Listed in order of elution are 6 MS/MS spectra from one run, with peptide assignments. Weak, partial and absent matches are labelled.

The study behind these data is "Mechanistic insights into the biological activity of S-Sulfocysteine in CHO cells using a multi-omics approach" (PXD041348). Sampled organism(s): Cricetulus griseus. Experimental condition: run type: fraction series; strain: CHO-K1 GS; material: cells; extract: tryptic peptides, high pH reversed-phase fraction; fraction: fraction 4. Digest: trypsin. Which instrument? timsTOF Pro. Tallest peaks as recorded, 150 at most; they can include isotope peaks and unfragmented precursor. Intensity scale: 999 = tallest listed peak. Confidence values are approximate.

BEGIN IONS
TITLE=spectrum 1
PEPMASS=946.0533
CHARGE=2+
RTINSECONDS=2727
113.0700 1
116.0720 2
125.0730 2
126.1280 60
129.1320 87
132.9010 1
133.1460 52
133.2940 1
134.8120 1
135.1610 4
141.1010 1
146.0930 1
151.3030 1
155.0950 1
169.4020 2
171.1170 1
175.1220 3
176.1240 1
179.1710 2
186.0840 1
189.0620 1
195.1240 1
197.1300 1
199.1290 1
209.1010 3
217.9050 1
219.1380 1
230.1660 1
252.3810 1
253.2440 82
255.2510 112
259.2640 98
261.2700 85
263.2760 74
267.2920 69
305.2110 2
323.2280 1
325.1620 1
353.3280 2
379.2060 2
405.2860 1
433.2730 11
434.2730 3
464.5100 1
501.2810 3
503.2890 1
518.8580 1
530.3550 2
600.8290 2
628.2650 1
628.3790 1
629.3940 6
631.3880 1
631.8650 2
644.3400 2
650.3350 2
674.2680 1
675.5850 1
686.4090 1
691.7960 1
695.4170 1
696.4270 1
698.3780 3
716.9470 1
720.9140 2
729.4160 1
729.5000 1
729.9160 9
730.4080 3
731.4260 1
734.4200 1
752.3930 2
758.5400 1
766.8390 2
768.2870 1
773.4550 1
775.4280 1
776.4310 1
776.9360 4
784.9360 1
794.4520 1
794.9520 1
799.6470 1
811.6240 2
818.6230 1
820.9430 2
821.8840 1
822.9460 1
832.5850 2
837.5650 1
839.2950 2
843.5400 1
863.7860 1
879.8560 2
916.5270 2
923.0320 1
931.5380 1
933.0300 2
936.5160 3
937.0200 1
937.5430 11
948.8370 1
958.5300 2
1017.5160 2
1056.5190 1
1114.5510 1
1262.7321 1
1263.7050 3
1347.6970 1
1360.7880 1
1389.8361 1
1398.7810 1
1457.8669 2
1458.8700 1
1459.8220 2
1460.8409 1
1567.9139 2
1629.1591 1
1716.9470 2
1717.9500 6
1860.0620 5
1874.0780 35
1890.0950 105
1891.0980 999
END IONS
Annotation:
ion	m/z
y1 +R	175.12
y4 +PQT	501.28
y9	1262.73
y9^2	631.87
y11^2 +PV	729.92
b1 +[TMTpro]-Q	433.27
b3 +PV	629.39
b4 +G	686.41
b5 +S	773.46
b7 +GQ	958.53
y11-18^2	720.91
a1	405.29
parent-17^2	937.54
parent	1891.10
reporter	126.13
reporter	129.13
reporter	133.15
reporter	135.16
y1+i	176.12
b1+i	434.27
Proposed sequence: [TMTpro]-QPVGSGQK[TMTpro]PQTR
Probability correct: 0.60
Neutral mass: 1890.092 Da

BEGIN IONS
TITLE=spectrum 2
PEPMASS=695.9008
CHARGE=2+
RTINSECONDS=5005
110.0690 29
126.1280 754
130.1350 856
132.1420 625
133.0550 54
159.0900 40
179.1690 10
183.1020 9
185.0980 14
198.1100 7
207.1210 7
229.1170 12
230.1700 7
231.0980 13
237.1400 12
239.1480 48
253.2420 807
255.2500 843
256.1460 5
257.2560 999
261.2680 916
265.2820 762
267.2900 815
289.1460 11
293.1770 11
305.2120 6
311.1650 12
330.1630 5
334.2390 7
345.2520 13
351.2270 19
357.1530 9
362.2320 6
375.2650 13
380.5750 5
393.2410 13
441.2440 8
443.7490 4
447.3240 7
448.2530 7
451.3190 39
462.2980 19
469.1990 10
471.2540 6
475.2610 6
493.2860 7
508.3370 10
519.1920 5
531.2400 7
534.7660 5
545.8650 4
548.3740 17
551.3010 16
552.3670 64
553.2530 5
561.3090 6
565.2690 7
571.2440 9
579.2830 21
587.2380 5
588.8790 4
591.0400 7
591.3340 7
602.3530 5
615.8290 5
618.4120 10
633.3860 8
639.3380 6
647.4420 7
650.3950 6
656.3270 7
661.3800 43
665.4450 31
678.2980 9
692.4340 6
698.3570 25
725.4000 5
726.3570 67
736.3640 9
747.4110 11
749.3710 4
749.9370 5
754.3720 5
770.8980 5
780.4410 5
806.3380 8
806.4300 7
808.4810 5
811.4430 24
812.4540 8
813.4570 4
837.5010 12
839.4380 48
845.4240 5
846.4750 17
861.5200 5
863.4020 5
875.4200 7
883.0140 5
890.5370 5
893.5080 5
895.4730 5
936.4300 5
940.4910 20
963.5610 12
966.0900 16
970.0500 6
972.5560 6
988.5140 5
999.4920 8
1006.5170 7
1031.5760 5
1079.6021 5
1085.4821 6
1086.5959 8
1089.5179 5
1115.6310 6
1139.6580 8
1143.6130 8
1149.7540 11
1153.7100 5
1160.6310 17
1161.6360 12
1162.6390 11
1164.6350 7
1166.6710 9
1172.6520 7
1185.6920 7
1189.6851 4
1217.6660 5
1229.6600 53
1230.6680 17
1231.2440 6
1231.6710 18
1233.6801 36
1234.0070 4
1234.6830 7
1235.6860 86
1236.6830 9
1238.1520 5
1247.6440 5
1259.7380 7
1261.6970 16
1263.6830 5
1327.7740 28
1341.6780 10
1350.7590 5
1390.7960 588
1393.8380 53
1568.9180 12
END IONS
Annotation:
ion	m/z
y1 +K[TMTpro]	451.32
y2 +T	552.37
y3 +I	665.45
y5 +C[Carbamidomethyl]F	972.56
b1 +[TMTpro]-G	362.23
b3 +GC[Carbamidomethyl]	579.28
b4 +F	726.36
b5 +I	839.44
b6 +T	940.49
y3-18	647.44
a1	334.24
a3	551.30
a4	698.36
a5	811.44
parent	1390.80
tag ion	305.21
reporter	126.13
reporter	130.14
reporter	132.14
Proposed sequence: [TMTpro]-GGC[Carbamidomethyl]FITK[TMTpro]
Probability correct: 0.90
Mods: a TMTpro tag on the N-terminus, carbamidomethylation on C3 and a TMTpro tag on K7; Intensity explained: 33%; Neutral mass: 1389.787 Da

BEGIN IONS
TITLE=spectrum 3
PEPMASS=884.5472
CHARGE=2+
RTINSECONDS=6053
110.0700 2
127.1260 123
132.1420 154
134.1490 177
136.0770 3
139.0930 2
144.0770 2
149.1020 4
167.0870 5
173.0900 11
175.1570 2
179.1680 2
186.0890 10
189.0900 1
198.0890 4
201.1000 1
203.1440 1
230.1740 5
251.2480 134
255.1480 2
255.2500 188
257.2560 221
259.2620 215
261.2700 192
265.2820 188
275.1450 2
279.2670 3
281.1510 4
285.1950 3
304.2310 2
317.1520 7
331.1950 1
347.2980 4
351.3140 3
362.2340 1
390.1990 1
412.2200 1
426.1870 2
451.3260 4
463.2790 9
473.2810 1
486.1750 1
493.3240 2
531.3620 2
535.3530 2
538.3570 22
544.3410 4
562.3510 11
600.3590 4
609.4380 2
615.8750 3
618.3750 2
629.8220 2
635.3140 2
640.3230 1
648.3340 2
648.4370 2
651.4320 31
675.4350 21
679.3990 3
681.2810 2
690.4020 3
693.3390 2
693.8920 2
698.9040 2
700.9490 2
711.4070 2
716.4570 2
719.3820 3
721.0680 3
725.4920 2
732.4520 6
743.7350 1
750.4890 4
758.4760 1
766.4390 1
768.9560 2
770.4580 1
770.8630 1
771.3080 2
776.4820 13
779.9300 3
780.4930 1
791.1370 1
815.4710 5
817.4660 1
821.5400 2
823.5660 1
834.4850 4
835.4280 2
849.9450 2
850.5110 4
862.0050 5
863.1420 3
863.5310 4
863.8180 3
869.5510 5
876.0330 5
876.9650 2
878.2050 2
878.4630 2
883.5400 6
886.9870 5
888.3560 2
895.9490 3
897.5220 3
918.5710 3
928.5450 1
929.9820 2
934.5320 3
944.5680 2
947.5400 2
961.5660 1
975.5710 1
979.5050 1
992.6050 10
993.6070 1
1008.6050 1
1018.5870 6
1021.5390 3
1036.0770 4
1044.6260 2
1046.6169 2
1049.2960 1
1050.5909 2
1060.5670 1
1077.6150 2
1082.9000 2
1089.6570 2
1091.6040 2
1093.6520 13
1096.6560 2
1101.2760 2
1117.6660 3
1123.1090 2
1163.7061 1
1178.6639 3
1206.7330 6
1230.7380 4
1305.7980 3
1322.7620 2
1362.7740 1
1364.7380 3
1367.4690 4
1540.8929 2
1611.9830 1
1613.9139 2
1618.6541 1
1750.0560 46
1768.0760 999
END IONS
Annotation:
ion	m/z
y3 +ISK[TMTpro]	651.43
y5 +AV	821.54
y7 +GN	992.61
y8 +T	1093.65
y9 +L	1206.73
y10 +V	1305.80
b1 +[TMTpro]-G	362.23
b2 +T	463.28
b3 +V	562.35
b4 +L	675.44
b5 +T	776.48
b7 +GN	947.54
b8 +A	1018.59
b10 +VI	1230.74
y7-17	975.57
b3-18	544.34
b5-18	758.48
parent-17^2	876.03
parent	1768.08
reporter	127.13
reporter	132.14
reporter	134.15
y7+i	993.61
Proposed sequence: [TMTpro]-GTVLTGNAVISK[TMTpro]
Probability correct: 0.90
Mods: a TMTpro tag on the N-terminus and a TMTpro tag on K12; Intensity explained: 51%; Neutral mass: 1767.080 Da

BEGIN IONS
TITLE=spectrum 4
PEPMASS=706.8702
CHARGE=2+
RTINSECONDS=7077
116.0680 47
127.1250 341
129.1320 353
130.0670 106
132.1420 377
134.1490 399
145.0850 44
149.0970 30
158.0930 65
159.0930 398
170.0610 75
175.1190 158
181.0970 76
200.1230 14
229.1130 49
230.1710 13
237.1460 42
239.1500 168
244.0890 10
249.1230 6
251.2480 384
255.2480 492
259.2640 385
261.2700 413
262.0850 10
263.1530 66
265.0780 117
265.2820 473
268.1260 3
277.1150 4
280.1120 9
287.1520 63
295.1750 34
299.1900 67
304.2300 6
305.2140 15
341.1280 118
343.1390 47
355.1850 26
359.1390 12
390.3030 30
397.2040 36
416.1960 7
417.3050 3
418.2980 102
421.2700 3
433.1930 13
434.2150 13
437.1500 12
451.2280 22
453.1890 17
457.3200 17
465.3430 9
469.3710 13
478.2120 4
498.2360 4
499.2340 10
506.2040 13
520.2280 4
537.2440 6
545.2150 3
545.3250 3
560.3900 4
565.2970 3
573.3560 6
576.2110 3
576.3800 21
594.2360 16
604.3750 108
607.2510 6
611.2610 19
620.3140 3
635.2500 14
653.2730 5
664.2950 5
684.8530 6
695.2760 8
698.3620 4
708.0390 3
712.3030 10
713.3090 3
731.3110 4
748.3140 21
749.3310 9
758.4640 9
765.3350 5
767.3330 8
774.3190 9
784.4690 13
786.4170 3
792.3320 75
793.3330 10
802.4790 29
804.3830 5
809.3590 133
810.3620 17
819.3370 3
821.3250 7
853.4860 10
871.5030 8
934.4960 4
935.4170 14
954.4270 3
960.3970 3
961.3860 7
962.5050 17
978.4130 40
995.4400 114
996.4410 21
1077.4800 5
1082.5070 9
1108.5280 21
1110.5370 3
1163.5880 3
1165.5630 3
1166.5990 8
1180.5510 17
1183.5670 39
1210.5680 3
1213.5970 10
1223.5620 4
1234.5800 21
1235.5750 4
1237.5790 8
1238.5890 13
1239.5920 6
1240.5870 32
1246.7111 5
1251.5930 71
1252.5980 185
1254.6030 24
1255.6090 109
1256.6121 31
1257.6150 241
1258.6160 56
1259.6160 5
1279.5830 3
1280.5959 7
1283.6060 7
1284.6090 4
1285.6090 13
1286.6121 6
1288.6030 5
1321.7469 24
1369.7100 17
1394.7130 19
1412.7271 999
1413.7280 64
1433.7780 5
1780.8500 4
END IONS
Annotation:
ion	m/z
y1 +R	175.12
y3 +FE	451.23
y4 +C[Carbamidomethyl]	611.26
y5 +T	712.30
y6 +P	809.36
y7 +W	995.44
b1 +[TMTpro]-L	418.30
b2 +W	604.38
b4 +PT	802.48
b5 +C[Carbamidomethyl]	962.51
y1-17	158.09
y4-17	594.24
y5-17	695.28
y6-17	792.33
y7-17	978.41
b4-18	784.47
a1	390.30
a2	576.38
parent-17^2	698.36
parent	1412.73
internal PTC[Carbamidomethyl]-18	341.13
internal PTC[Carbamidomethyl]	359.14
internal C[Carbamidomethyl]FE	437.15
internal PTC[Carbamidomethyl]F	506.20
internal WPTC[Carbamidomethyl]	545.22
internal PTC[Carbamidomethyl]FE	635.25
immonium W	159.09
tag ion	305.21
reporter	127.13
reporter	129.13
reporter	132.14
reporter	134.15
y5+i	713.31
y6-17+i	793.33
y6+i	810.36
y7+i	996.44
parent+i	1413.73
Proposed sequence: [TMTpro]-LWPTC[Carbamidomethyl]FER
Probability correct: 0.99
Mods: a TMTpro tag on the N-terminus and carbamidomethylation on C5; Intensity explained: 47%; Neutral mass: 1411.726 Da

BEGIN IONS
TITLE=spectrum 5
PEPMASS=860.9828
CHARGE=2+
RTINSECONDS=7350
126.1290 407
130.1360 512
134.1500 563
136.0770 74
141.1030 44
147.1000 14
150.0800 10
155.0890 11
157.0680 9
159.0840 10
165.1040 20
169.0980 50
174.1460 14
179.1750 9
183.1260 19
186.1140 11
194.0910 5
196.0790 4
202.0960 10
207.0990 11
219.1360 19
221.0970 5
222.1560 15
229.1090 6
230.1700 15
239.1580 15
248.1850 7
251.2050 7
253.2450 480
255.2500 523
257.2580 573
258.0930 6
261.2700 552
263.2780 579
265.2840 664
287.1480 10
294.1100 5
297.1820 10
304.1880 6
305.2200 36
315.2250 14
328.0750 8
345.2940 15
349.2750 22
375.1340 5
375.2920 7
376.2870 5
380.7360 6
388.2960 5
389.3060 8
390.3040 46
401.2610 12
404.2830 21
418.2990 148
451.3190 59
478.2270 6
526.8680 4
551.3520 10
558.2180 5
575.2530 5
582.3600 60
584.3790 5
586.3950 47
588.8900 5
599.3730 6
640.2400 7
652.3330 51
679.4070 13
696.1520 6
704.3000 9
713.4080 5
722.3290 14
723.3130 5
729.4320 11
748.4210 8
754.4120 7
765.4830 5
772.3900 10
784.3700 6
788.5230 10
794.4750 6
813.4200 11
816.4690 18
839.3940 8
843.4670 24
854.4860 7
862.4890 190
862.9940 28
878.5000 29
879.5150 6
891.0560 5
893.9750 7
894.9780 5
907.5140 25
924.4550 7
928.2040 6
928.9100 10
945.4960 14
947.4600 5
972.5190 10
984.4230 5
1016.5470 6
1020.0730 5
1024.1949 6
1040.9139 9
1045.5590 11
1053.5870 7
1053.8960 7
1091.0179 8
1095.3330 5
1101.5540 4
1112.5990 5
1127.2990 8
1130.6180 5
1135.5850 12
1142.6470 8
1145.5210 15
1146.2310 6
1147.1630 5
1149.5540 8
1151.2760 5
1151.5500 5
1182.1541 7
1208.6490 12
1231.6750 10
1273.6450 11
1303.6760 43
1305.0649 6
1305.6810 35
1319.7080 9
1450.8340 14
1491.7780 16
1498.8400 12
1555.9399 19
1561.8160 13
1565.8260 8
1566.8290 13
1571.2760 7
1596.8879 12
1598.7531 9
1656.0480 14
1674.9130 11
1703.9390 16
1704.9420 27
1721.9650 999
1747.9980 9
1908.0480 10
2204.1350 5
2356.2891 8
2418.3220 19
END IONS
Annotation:
ion	m/z
y1 +K[TMTpro]	451.32
y2 +M	582.36
y3 +F	729.43
y4 +N	843.47
y5 +E	972.52
y6 +Y	1135.59
y8 +PA	1303.68
y8^2	652.33
b1 +[TMTpro]-I	418.30
b3 +PA	586.40
b5 +YE	878.50
a1	390.30
immonium Y	136.08
reporter	126.13
reporter	130.14
reporter	134.15
Proposed sequence: [TMTpro]-IPAYENFMK[TMTpro]
Probability correct: 0.90
Mods: a TMTpro tag on the N-terminus and a TMTpro tag on K9; Intensity explained: 26%; Neutral mass: 1719.951 Da

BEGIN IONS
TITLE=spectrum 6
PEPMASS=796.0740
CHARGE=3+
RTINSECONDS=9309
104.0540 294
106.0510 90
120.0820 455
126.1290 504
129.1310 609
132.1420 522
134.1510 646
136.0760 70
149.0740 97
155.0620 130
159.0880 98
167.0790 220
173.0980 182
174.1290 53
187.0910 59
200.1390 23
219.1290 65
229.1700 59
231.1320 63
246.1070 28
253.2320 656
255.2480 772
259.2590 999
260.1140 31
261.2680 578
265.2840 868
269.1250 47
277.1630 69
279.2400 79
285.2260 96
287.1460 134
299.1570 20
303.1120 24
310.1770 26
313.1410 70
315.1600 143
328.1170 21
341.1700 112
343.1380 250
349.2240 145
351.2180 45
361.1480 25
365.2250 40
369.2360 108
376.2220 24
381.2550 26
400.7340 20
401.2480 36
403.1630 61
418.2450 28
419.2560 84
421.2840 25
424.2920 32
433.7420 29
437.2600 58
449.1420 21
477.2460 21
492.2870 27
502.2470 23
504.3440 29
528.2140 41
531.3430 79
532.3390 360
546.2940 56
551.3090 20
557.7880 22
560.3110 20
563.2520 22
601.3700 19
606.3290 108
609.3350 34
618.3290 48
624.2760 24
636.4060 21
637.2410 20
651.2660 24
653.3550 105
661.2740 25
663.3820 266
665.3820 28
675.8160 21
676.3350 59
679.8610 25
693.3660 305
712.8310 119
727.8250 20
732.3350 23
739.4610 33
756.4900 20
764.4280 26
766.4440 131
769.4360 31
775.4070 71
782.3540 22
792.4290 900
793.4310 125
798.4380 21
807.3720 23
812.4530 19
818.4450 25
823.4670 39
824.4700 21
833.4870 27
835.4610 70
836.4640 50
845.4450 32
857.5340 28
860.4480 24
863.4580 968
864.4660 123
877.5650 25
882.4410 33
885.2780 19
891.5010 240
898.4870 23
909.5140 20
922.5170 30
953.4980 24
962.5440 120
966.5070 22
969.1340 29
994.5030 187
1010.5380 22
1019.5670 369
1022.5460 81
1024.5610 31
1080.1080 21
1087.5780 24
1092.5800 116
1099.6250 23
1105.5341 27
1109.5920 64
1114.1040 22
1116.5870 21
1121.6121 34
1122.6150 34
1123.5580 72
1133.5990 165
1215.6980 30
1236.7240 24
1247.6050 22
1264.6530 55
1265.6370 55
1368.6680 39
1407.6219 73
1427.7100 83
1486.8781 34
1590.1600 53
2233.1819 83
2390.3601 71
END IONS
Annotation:
ion	m/z
y4	492.29
y5 +N	606.33
y6 +S	693.37
y8 +VV	891.50
y9 +A	962.54
y10 +G	1019.57
y11 +N	1133.60
y12 +M	1264.65
b1 +[TMTpro]-N	419.26
b2 +L	532.34
b3 +M	663.38
b4 +E	792.43
b5 +A	863.46
b6 +M	994.50
y3-17	418.25
y6-17	676.34
y11-17	1116.59
y12-17	1247.61
b4-17	775.41
b5-18	845.45
b7-17	1105.53
b10-17	1407.62
a2	504.34
a4	764.43
a5	835.46
a6	966.51
internal MNG	303.11
immonium M	104.05
immonium F	120.08
reporter	126.13
reporter	129.13
reporter	132.14
reporter	134.15
b4+i	793.43
a5+i	836.46
b5+i	864.47
Proposed sequence: [TMTpro]-NLMEAMQMNGAVVSNGFLR
Probability correct: 0.99
Mods: a TMTpro tag on the N-terminus; Intensity explained: 46%; Neutral mass: 2385.200 Da